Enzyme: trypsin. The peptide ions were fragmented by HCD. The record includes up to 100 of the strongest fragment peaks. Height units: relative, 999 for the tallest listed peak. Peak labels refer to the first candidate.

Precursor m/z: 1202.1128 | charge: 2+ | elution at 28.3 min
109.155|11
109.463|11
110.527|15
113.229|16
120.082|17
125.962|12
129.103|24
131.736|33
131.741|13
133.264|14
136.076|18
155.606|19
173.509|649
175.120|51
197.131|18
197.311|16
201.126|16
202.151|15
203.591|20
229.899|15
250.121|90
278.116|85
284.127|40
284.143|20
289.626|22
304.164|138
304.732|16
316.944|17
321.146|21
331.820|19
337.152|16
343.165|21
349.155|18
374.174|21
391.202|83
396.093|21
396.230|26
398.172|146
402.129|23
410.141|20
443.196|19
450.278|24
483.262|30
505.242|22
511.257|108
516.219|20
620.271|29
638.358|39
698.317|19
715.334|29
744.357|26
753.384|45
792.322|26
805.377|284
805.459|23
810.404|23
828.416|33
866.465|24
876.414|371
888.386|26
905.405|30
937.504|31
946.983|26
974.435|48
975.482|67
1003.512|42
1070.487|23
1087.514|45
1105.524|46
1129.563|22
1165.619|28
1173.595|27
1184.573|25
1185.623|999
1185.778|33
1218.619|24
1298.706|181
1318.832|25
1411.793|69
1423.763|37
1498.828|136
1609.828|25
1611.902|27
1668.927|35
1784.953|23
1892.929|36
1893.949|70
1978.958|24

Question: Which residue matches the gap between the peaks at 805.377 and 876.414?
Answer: Subtraction gives 71.037, which matches the residue mass of alanine (A) (71.037).

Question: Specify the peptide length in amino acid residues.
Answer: 22 residues.

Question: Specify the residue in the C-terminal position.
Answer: It is arginine (R).

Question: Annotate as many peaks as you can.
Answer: 136.076 imm(Y) | 175.120 y1 | 201.126 int(LS) | 250.121 a2 | 278.116 b2 | 304.164 y2 | 343.165 int(IND) | 374.174 b3-NH3 | 391.202 b3 | 402.129 int(NDN[+0.9840]G) | 505.242 b4 | 620.271 b5 | 792.322 b7 | 805.377 y7 | 876.414 y8 | 888.386 b8-NH3 | 905.405 b8 | 974.435 b9-H2O | 975.482 y9 | 1087.514 b10-H2O | 1105.524 b10 | 1185.623 y11 | 1218.619 b11 | 1298.706 y12 | 1411.793 y13 | 1498.828 y14 | 1611.902 y15 | 1668.927 y16

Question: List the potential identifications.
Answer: NYINDN[+0.9840]GLSLIPLVAPSTTDER, firm, 98%